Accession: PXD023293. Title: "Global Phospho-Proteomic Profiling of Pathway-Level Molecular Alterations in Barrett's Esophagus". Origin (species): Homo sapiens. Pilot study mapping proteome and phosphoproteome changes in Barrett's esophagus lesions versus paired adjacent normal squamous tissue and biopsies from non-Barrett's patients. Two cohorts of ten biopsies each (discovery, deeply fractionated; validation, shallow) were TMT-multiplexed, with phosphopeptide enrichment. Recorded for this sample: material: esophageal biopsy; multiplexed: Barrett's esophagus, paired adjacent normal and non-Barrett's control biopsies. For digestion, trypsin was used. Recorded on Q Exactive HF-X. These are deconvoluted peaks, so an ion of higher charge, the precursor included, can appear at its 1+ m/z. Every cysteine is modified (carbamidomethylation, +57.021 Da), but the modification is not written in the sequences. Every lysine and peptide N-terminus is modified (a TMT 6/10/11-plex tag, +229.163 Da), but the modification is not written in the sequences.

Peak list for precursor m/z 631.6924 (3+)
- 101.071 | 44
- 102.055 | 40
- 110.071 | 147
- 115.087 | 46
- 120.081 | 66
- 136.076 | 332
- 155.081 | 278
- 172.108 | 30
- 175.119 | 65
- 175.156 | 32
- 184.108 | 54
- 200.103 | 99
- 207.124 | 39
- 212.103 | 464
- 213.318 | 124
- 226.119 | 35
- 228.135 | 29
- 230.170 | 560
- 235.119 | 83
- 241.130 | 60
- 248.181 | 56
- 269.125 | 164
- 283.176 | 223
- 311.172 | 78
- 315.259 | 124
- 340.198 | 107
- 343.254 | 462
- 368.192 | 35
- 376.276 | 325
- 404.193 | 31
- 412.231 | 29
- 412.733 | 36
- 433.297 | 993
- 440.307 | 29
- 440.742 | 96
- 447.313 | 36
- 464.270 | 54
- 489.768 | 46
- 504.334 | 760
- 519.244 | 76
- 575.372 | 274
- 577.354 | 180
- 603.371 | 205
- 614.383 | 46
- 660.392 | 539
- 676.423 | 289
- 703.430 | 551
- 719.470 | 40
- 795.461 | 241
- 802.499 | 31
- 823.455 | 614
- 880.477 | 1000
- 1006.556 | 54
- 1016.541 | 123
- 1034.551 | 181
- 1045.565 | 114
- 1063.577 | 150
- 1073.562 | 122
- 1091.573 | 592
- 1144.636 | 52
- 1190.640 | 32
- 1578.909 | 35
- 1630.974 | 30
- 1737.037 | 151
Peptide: LPYGYGPGGVAGAAGK [0.99]
Modifications: only the fixed ones
Molecular formula: C82[13C]8H139N19[15N]2O23
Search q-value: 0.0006
Protein: Elastin (ELN, P15502)
Neutral mass: 1892.055 Da
Stretches of unproven order: P7-G8, A11-G12
Labelled peaks: b6 = 880.477, y2 = 433.297, y3 = 504.334, b5 = 823.455, b9 = 1091.573, intact tag = 230.170, y6 = 703.430, b4 = 660.392, internal GPG = 212.103, b1 = 343.254, imm Y = 136.076, y1 = 376.276, internal GP = 155.081, y4 = 575.372, a5 = 795.461, b3 = 603.371, b8 = 1034.551, internal GPGG = 269.125, a9 = 1063.577, a1 = 315.259, b8-H2O = 1016.541, b9-H2O = 1073.562, internal AGA = 200.103, internal PGGV = 311.172, a8 = 1006.556, b10 = 1190.640, y7 = 802.499, b2 = 440.307, internal GVA = 228.135